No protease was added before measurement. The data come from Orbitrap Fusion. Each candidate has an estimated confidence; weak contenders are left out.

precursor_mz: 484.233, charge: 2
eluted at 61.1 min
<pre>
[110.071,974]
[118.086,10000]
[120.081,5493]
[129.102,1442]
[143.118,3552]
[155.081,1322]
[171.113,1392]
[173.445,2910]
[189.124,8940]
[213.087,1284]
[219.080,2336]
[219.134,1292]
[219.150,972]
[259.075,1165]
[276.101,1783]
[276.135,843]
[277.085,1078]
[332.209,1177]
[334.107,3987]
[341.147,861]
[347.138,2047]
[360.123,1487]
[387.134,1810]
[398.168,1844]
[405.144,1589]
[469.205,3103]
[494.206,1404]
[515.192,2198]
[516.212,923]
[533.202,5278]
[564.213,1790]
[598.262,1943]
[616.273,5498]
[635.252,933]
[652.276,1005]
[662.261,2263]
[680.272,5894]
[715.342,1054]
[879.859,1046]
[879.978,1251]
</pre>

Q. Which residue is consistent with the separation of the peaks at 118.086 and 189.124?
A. The gap amounts to 71.038; the matching residue is alanine (A) at residue mass 71.037.

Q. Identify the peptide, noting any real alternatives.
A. GEM(ox)AGAFVAV (very strong)

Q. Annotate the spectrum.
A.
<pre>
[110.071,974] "unassigned"
[118.086,10000] "y1"
[120.081,5493] "imm. F"
[129.102,1442] "unassigned"
[143.118,3552] "unassigned"
[155.081,1322] "unassigned"
[171.113,1392] "y2-H2O"
[173.445,2910] "unassigned"
[189.124,8940] "y2"
[213.087,1284] "unassigned"
[219.080,2336] "int M(ox)A"
[219.134,1292] "unassigned"
[219.150,972] "unassigned"
[259.075,1165] "int EM(ox)-H2O"
[276.101,1783] "int M(ox)AG"
[276.135,843] "int GAF"
[277.085,1078] "int EM(ox)"
[332.209,1177] "unassigned"
[334.107,3987] "b3"
[341.147,861] "b4-CH4SO"
[347.138,2047] "int M(ox)AGA"
[360.123,1487] "unassigned"
[387.134,1810] "b4-H2O"
[398.168,1844] "b5-CH4SO"
[405.144,1589] "b4"
[469.205,3103] "b6-CH4SO"
[494.206,1404] "unassigned"
[515.192,2198] "b6-H2O"
[516.212,923] "unassigned"
[533.202,5278] "b6"
[564.213,1790] "unassigned"
[598.262,1943] "unassigned"
[616.273,5498] "b7-CH4SO"
[635.252,933] "unassigned"
[652.276,1005] "a7"
[662.261,2263] "b7-H2O"
[680.272,5894] "b7"
[715.342,1054] "b8-CH4SO"
[879.859,1046] "unassigned"
[879.978,1251] "unassigned"
</pre>

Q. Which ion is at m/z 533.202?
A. m/z 533.202 = b6; the first 6 residues (GEMAGA), charge 1+.